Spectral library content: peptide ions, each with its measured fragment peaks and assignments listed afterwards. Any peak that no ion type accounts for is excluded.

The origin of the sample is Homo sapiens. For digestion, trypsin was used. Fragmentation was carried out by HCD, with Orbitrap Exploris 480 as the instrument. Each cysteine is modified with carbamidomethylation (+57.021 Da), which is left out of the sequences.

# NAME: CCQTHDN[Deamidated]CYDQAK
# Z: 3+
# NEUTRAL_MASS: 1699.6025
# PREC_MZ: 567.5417
mz           Height       annotation
--------------------------------------
133.043      9999         a1
129.102      6250         y1-H2O
147.113      6029         y1
784.334      5656         y6
136.076      5075         imm Y
624.300      4323         y5
321.069      3716         b2
461.234      3462         y4
899.360      3170         y7
218.150      3107         y2
1014.383     3095         y8
682.270      3082         y11-NH3 2+
130.087      2891         y1-NH3
329.181      2717         y3-NH3
681.780      1999         y11-H2O 2+
346.209      1946         y3
459.148      1846         b7 2+
576.226      1735         y9 2+
328.200      1664         y3-H2O
401.635      1647         b6 2+
678.216      1505         b10 2+
669.203      1424         b10-H2O 2+
239.115      1415         internal-TH
627.256      1400         y10 2+ isotope
450.141      1312         b7-H2O 2+
770.806      1297         y12 2+
561.540      1167         parent-H2O 3+
626.751      1120         y10 2+
539.167      1020         b8 2+
244.094      1006         internal-DQ
439.132      988          internal-N[Deamidated]CY
289.097      908          internal-CQ
767.306      869          y6-NH3
449.130      865          b3
617.751      859          y10-H2O 2+
762.293      803          y12-NH3 2+
917.275      783          b7
293.075      760          a2
230.114      747          internal-QT
253.094      676          internal-HD
201.123      657          y2-NH3
532.167      637          b4-H2O
200.139      595          y2-H2O
392.673      590          y6 2+
315.131      542          internal-DQA
$$$$
Chance of being right: 0.99